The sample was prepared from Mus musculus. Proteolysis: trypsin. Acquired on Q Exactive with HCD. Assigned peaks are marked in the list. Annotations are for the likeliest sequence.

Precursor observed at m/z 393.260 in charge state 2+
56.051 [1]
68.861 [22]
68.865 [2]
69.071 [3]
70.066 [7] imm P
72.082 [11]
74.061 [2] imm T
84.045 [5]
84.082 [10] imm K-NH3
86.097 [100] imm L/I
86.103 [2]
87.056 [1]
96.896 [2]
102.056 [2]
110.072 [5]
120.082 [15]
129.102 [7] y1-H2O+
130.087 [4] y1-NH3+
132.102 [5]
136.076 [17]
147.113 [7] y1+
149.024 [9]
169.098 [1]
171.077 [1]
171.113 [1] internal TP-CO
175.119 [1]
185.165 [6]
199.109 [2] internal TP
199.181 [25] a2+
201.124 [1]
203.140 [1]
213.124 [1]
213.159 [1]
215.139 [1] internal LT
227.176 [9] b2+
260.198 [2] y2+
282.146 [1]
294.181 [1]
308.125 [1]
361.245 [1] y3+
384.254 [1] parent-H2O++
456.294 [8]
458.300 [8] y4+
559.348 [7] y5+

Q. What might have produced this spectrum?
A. LLTPTLK (prob. 85%) or ILTPTLK (prob. 10%)
The sequence fits with Ile and with Leu.

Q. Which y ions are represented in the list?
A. y1, y2, y3, y4 and y5.

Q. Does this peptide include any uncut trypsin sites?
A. There are none.